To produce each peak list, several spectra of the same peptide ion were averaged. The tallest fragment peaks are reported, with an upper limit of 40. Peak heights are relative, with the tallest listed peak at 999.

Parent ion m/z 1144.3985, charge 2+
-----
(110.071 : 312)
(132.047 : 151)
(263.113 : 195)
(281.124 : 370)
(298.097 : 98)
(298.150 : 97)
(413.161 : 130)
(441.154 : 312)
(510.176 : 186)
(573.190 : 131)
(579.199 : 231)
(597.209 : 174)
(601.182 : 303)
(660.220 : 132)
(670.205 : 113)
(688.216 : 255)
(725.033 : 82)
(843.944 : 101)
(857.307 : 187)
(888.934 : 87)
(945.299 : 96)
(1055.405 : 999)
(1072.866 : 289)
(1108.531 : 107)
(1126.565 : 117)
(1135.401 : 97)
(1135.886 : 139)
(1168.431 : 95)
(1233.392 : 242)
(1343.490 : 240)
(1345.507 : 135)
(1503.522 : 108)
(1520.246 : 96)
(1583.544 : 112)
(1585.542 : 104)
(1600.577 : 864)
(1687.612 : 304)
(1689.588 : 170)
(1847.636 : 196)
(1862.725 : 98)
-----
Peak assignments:
* 857.307 = y6
* 1055.405 = y8 +PT
* 1343.490 = y10 +C[Carbamidomethyl]Q
* 1503.522 = y11 +C[Carbamidomethyl]
* 1600.577 = y12 +P
* 1687.612 = y13 +S
* 1847.636 = y14 +C[Carbamidomethyl]
* 1072.866 = y16²⁺ +HC[Carbamidomethyl]
* 281.124 = b2 +[Acetyl]-TH
* 441.154 = b3 +C[Carbamidomethyl]
* 601.182 = b4 +C[Carbamidomethyl]
* 688.216 = b5 +S
* 945.299 = b7 +PC[Carbamidomethyl]
* 1233.392 = b9 +C[Carbamidomethyl]Q
* 1583.544 = y12-NH3
* 263.113 = b2-H2O
* 670.205 = b5-H2O
* 413.161 = a3
* 573.190 = a4
* 660.220 = a5
* 1135.401 = prec-H2O²⁺
* 1135.886 = prec-NH3²⁺
* 298.097 = int. HC[Carbamidomethyl]
* 110.071 = H immonium
Match: [Acetyl]-THC[Carbamidomethyl]C[Carbamidomethyl]SPC[Carbamidomethyl]C[Carbamidomethyl]QPTC[Carbamidomethyl]C[Carbamidomethyl]RTTC[Carbamidomethyl]
Estimated confidence: 0.99
Modified residues: acetylation on the N-terminus, carbamidomethylation on C3, carbamidomethylation on C4, carbamidomethylation on C7, carbamidomethylation on C8, carbamidomethylation on C12, carbamidomethylation on C13 and carbamidomethylation on C17
Theoretical neutral mass: 2286.7825 Da
Explained intensity: 75%
Bond coverage: 9 of 16

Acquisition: Taxonomy: Homo sapiens. The data were collected using HCD fragmentation.